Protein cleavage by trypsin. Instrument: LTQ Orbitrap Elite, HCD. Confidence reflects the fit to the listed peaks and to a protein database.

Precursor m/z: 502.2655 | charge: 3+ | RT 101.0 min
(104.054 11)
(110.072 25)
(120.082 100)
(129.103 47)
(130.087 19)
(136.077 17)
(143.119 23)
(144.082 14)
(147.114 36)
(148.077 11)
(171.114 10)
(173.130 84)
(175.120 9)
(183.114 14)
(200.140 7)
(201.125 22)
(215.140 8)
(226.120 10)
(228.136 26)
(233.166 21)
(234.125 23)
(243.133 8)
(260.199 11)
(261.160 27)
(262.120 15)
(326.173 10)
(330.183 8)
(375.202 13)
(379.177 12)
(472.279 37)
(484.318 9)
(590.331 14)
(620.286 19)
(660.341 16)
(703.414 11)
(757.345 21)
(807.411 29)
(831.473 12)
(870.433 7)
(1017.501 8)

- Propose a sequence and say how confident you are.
  INFLFLHGNGMNK
Posterior probability: 99%

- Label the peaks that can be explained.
  imm. M 104.054; imm. H 110.072; imm. F 120.082; y1-H2O+ 129.103; y1-NH3+ 130.087; y1+ 147.114; a2+ 200.140; b2+ 228.136; internal NF-CO 234.125; y2+ 261.160; internal NF 262.120; b3+ 375.202; y7++ 379.177; y6+ 620.286; y7+ 757.345; y8+ 870.433; y9+ 1017.501

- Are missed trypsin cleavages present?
  No missed sites.

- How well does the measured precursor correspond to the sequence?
  The calculated value is m/z 502.2625, and the resulting error is +6.0 ppm.